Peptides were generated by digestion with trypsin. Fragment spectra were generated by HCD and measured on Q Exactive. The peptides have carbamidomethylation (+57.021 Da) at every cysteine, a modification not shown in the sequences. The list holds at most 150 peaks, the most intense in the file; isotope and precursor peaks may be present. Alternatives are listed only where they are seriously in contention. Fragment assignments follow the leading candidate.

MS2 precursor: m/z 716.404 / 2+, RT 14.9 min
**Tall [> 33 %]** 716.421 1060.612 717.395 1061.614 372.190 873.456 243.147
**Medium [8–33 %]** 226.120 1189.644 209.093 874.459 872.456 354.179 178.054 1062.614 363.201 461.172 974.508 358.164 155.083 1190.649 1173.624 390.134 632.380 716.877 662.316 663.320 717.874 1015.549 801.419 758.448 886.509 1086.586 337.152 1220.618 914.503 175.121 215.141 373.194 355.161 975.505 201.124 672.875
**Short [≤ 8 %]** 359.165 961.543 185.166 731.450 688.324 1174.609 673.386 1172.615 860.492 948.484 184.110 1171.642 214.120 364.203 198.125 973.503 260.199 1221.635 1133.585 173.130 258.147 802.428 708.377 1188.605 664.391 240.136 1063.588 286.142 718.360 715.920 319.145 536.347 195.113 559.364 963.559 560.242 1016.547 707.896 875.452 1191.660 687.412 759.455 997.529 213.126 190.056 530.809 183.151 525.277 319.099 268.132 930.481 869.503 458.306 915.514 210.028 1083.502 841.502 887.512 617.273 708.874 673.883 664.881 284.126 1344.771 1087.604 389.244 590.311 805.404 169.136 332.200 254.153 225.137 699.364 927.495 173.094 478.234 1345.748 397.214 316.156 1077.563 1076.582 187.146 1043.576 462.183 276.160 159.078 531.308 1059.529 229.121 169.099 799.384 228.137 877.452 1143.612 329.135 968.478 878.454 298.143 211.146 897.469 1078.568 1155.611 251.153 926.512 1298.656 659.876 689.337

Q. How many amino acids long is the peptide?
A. Peptide length = 12 residues.

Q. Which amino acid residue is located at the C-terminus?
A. Residue: lysine (K).

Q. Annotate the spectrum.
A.
m/z 225.137: b2-H2O
m/z 226.120: b2-NH3
m/z 243.147: b2
m/z 260.199: y2
m/z 284.126: int EPG
m/z 354.179: b3-H2O
m/z 355.161: b3-NH3
m/z 372.190: b3
m/z 373.194: b3 13C
m/z 397.214: int PGEI
m/z 530.809: y9(2+)
m/z 531.308: y9(2+) 13C
m/z 536.347: y4
m/z 707.896: p-NH3(2+)
m/z 963.559: y8
m/z 1043.576: y9-NH3
m/z 1059.529: b9
m/z 1060.612: y9
m/z 1061.614: y9 13C
m/z 1062.614: y9 13C2
m/z 1171.642: y10-H2O
m/z 1172.615: b10
m/z 1189.644: y10
m/z 1190.649: y10 13C
m/z 1191.660: y10 13C2

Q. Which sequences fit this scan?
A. NKEPGEIQYLIK
Posterior probability: 0.90
Probably mixed in: IEDVTPIPSDSTR (2+, m/z 715.37): y1 175.121, b3 358.164, y3 363.201, y6 662.316, y8 872.456, y9 973.503